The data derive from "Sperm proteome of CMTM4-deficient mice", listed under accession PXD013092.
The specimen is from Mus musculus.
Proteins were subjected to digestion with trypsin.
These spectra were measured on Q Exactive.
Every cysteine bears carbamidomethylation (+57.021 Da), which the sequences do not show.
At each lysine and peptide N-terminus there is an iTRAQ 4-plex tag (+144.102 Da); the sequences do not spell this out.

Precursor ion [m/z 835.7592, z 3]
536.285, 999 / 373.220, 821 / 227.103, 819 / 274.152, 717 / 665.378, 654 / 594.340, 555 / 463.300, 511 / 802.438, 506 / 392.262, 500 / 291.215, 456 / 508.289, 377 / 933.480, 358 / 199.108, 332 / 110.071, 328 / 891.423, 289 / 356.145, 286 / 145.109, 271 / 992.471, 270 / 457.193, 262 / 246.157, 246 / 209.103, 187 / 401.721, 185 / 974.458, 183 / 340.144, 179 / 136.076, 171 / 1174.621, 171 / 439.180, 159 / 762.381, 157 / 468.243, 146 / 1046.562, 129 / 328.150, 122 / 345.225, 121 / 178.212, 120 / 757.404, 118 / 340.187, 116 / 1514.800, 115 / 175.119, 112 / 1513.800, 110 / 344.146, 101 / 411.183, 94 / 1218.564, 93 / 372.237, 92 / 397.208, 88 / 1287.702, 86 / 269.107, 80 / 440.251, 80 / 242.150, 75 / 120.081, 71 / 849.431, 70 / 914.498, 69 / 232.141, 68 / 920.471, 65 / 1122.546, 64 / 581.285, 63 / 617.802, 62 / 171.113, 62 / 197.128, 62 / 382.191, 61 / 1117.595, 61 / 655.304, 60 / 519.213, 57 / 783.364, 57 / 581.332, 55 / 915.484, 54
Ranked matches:
#1 EVYPEETPELGAIMHAMATK (secure, 99%)
Mods: only the fixed ones
Molecular formula: C105[13C]6H177N25[15N]2O34S2
Precursor mass error: +0.9 ppm
Intensity explained: 90%
Bonds covered: 17 of 19
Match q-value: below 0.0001
Taxon: Mus musculus
Residues the ladder does not order: P4-E5, P8-E9
Peak annotations:
m/z 110.071: immonium H
m/z 136.076: immonium Y
m/z 145.109: whole tag
m/z 171.113: int(LG)
m/z 199.108: int(TP)
m/z 209.103: int(HA)
m/z 227.103: int(PE)
m/z 242.150: int(LGA)
m/z 246.157: a1
m/z 269.107: int(MH)
m/z 274.152: b1
m/z 291.215: y1
m/z 328.150: int(ETP)
m/z 340.144: int(MHA)
m/z 340.187: int(PEL)
m/z 345.225: a2
m/z 356.145: int(PEE)
m/z 373.220: b2
m/z 382.191: int(IMH)
m/z 392.262: y2
m/z 397.208: int(PELG)
m/z 401.721: y6^2
m/z 411.183: int(HAMA)
m/z 457.193: int(PEET)
m/z 463.300: y3
m/z 468.243: int(PELGA)
m/z 508.289: a3
m/z 519.213: int(YPEE)
m/z 536.285: b3
m/z 581.332: int(PELGAI)
m/z 594.340: y4
m/z 665.378: y5
m/z 757.404: y13^2
m/z 762.381: b5
m/z 802.438: y6
m/z 891.423: b6
m/z 933.480: y7
m/z 974.458: b7-H2O
m/z 992.471: b7
m/z 1046.562: y8
m/z 1117.595: y9
m/z 1174.621: y10
m/z 1218.564: b9
m/z 1287.702: y11
m/z 1513.800: y13
m/z 1514.800: y13 iso1